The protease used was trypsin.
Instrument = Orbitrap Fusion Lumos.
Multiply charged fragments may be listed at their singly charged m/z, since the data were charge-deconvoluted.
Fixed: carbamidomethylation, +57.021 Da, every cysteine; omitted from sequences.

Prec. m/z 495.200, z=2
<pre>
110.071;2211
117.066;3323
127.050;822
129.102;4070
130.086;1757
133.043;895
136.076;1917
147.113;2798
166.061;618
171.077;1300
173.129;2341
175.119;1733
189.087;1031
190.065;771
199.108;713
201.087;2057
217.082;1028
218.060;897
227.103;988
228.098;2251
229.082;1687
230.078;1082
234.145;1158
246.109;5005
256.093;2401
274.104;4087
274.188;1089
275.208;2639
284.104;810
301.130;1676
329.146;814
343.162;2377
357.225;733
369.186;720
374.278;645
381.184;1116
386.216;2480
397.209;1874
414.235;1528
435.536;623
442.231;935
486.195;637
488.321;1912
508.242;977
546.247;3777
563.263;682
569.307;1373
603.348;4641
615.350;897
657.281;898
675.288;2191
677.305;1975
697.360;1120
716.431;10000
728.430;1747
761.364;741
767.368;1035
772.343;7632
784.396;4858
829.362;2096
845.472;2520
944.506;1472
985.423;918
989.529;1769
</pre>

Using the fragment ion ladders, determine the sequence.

The precursor, m/z 495.200 with charge state 2+, has neutral mass 988.385 Da.

Beginning at water plus a proton (19.018), read the y ions from the C-terminus:
y1 175.119: +156.101 = R
y3 386.216: +211.097 = a gap, perhaps N + P
y4 546.247: +160.031 = C(+57.02)
y5 675.288: +129.041 = E
y6 772.343: +97.055 = P
y7 829.362: +57.019 = G
Last y ion to whole peptide (MH+): 160.03 = C(+57.02)

Reading, N- to C-terminus: CGPEC(211.097 Da)R (unresolved stretches are given as masses).

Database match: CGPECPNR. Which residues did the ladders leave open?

211.097 = PN (calculated 211.096)
Total: 988.385 Da calculated, 988.385 Da from the precursor.

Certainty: 0.99
What each peak is: 772.343 (y6), 546.247 (y4), 386.216 (y3), 675.288 (y5), 829.362 (y7), 175.119 (y1), 657.281 (y5-18), 218.060 (b2), 133.043 (a1), 329.146 (y5-18^2), 190.065 (a2), 369.186 (y3-17), 486.195 (precursor-18^2)